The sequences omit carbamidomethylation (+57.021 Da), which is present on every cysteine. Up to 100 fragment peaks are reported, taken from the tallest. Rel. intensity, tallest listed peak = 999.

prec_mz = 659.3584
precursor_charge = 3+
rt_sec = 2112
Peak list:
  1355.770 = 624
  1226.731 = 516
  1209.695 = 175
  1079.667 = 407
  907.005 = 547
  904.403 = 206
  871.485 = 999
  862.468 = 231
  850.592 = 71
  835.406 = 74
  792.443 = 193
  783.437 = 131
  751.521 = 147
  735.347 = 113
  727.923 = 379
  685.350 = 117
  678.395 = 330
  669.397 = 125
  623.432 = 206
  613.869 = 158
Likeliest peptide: YAGTEVEFNDVKHLILK [99%]
Modifications: none | Intensity explained: 89% | Bonds covered: 10 of 16 | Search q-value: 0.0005 | Protein: 20 kDa chaperonin, chloroplastic (CPN20, O65282) | Taxon: Arabidopsis thaliana
What each peak is:
* 871.485 = y15 2+
* 1355.770 = y11
* 907.005 = y16 2+
* 1226.731 = y10
* 1079.667 = y9
* 727.923 = y12 2+
* 678.395 = y11 2+
* 862.468 = y15-H2O 2+
* 623.432 = y5
* 792.443 = y13 2+
* 1209.695 = y10-NH3
* 613.869 = y10 2+
* 751.521 = y6
* 783.437 = y13-H2O 2+
* 850.592 = y7

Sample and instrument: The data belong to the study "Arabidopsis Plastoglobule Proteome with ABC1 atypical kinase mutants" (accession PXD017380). The sample comes from Arabidopsis thaliana. The study asks how loss of ABC1 atypical kinases changes the protein composition of chloroplast plastoglobules and thylakoids in Arabidopsis. Wild type and null mutants abc1k1, abc1k3 and abc1k6 were grown on soil, and plastoglobule and thylakoid proteins were separated on two gels (biological replicates). Each lane was cut into gel slices and analysed by label-free LC-MS/MS. Conditions of this sample: strain: Col-0; time: 2.5 weeks growth; medium: soil, 16 hour photoperiod. The digestion used trypsin. Instrument for these spectra: Q Exactive.